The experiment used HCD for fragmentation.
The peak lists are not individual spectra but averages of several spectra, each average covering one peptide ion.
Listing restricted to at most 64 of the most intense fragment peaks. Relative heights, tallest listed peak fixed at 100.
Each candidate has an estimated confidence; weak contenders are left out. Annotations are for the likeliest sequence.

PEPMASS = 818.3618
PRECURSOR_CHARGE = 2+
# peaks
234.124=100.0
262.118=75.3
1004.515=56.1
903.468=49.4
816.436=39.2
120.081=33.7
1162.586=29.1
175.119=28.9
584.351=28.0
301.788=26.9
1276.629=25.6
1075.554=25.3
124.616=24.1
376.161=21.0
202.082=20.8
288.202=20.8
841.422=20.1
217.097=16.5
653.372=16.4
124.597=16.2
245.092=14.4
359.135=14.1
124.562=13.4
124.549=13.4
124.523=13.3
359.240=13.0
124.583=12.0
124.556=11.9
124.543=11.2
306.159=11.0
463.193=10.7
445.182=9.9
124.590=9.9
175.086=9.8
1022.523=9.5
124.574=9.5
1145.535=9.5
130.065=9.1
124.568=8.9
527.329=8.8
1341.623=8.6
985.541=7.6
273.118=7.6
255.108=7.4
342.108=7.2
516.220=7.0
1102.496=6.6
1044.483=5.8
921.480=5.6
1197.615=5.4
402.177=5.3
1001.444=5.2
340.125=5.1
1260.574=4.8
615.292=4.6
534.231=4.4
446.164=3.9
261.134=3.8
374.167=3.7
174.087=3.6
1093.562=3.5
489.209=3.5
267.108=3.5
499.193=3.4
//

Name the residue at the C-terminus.
It is arginine (R).

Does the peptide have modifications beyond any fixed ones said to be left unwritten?
Yep: phosphorylation on S9.

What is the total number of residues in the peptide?
It contains 15 residues.

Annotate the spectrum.
y_1 +R 175.119
y_2 +I 288.202
y_3 +A 359.240
y_5 +PA 527.329
y_6 +G 584.351
y_9 +SYS[+79.9663] 1001.444
y_10 +T 1102.496
b_2 +NF 262.118
b_3 +N 376.161
b_4 +S 463.193
b_5 +A 534.231
y_7-H3PO4 653.372
y_8-H3PO4 816.436
y_9-H3PO4 903.468
y_10-H3PO4 1004.515
y_11-H3PO4 1075.554
y_12-H3PO4 1162.586
y_13-H3PO4 1276.629
b_2-NH3 245.092
b_3-NH3 359.135
b_4-H2O 445.182
b_4-NH3 446.164
b_5-H2O 516.220
a_2 234.124
int NS-CO 174.087
int NS 202.082
int NSA-H2O 255.108
int NSA 273.118
int NSAT 374.167
F immonium 120.081

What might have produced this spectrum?
#1 NFNSATSYS[+79.9663]GPAAIR	0.99